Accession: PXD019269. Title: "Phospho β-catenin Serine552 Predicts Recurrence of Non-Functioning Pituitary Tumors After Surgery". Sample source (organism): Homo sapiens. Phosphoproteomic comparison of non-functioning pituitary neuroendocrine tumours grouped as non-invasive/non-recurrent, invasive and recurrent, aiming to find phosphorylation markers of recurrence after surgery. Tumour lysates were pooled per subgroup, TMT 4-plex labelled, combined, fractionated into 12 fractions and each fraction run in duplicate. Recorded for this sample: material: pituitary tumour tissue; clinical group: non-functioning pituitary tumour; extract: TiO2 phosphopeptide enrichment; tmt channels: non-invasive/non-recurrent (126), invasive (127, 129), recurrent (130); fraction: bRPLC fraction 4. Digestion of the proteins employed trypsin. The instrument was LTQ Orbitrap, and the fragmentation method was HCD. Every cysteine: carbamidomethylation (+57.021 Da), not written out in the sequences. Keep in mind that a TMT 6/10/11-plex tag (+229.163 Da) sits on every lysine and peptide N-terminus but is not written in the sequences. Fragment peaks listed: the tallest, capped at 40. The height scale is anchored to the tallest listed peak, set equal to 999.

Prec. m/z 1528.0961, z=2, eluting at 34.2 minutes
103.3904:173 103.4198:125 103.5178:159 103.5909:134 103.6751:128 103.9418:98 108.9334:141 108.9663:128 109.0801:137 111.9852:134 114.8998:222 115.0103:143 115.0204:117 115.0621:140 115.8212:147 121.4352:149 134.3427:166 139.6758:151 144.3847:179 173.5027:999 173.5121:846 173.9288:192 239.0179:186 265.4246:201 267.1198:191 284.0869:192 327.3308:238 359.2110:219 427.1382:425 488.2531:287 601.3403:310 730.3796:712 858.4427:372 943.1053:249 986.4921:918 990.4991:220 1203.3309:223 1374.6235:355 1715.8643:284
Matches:
- EELEQQTDGDCEEDEEEENDGETP, probability 90%
Elemental formula: C116[13C]4H180N29[15N]O61S
Calculated mass: 3054.1730 Da
Error: +1.5 ppm
Cleavages seen: 7 of 23
Observed mass: 3054.178 Da
Specificity: one end was not made by the enzyme
Marked peaks:
103.3904 173 none
103.4198 125 none
103.5178 159 none
103.5909 134 none
103.6751 128 none
103.9418 98 none
108.9334 141 none
108.9663 128 none
109.0801 137 none
111.9852 134 none
114.8998 222 none
115.0103 143 none
115.0204 117 none
115.0621 140 none
115.8212 147 none
121.4352 149 none
134.3427 166 none
139.6758 151 none
144.3847 179 none
173.5027 999 none
173.5121 846 none
173.9288 192 none
239.0179 186 none
265.4246 201 none
267.1198 191 none
284.0869 192 none
327.3308 238 none
359.2110 219 b1+
427.1382 425 none
488.2531 287 b2+
601.3403 310 b3+
730.3796 712 b4+
858.4427 372 b5+
943.1053 249 none
986.4921 918 b6+
990.4991 220 none
1203.3309 223 none
1374.6235 355 b10+
1715.8643 284 none